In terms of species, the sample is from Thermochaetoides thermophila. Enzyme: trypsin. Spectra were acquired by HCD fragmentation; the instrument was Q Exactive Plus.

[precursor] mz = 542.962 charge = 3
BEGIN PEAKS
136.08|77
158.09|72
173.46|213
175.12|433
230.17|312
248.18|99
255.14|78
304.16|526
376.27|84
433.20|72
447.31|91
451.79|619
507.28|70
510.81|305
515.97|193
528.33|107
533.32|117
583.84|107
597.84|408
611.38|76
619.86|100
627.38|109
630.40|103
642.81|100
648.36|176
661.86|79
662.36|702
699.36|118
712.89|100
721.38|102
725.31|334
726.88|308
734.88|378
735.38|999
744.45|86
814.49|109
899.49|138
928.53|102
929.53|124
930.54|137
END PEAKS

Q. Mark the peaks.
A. 136.08 (immonium Y), 158.09 (y1-NH3), 175.12 (y1), 230.17 (whole tag), 304.16 (y2), 433.20 (y3), 451.79 (b4++), 533.32 (b5++), 597.84 (b6++), 642.81 (y8++), 662.36 (b7++), 725.31 (y5), 726.88 (b8++)

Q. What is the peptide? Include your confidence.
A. [TMT6plex]-LK[TMT6plex]SDYEEER
Probability: 0.99

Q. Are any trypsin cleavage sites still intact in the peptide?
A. Missed sites: 1, after K2.

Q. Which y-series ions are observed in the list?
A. y1, y2, y3, y5 and y8.

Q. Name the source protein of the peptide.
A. C3H1-type domain-containing protein (CTHT_0018920, G0S2Y3, Chaetomium thermophilum), residues 40 to 48.